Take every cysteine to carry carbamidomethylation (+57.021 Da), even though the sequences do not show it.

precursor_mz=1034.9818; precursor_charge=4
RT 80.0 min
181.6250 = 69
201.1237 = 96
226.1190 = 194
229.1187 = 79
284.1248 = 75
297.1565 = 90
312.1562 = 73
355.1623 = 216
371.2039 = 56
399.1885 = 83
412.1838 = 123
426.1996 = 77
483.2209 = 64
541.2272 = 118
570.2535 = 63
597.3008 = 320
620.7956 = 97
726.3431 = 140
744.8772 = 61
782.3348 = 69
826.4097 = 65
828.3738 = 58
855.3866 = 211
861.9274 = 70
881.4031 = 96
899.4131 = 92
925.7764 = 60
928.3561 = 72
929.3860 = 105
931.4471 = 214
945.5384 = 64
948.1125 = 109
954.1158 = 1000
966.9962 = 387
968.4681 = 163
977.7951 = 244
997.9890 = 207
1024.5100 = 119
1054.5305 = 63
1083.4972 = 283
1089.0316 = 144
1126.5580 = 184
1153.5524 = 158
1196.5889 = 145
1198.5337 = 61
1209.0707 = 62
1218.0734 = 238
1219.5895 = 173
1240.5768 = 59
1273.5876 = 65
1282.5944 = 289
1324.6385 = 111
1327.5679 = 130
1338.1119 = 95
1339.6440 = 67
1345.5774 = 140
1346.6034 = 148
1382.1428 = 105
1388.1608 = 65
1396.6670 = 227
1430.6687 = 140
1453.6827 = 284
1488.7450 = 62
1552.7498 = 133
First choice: EVTSPADQASETEPQEGEGSLGSANLVEQLDIEEPEHSK
Posterior probability: 0.90
Close rivals: none
Mods: none; Elemental formula: C171H270N46O73; Calculated mass: 4135.8829 Da; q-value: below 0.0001; Observed mass: 4135.898 Da
Assignments: 371.20: y3 | 597.30: y5 | 726.34: y6 | 855.39: y7 | 968.47: y8 | 1083.50: y9 | 1196.59: y10 | 1324.64: y11 | 1453.68: y12 | 1552.75: y13 | 997.99: y18 2+ | 1054.53: y19 2+ | 1126.56: y21 2+ | 1219.59: y23 2+ | 1396.67: y26 2+ | 931.45: y26 3+ | 229.12: b2 | 828.37: b8 | 899.41: b9 | 1345.58: b13 | 483.22: y4-NH3 | 355.16: y6-NH3 2+ | 1089.03: y20-H2O 2+ | 1388.16: y26-NH3 2+ | 312.16: b3-H2O | 399.19: b4-H2O | 881.40: b9-H2O | 1198.53: b12-H2O | 1327.57: b13-H2O | 201.12: a2 | 226.12: int PQ | 284.12: int PAD | 412.18: int PADQ | 541.23: int PQEGE | 570.25: int PADQAS

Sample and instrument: Taxon: Cricetulus griseus. The sample: strain: CHO-K1GS (non-antibody producing); material: cell pellet; medium: CD FortiCHO with 4 mM L-glutamine; treatment: cycloheximide before harvest; dose: 100 µg/ml for 5 min; time: 96 h (exponential phase). The protease here was trypsin. Fragmentation: HCD; instrument: Orbitrap Eclipse.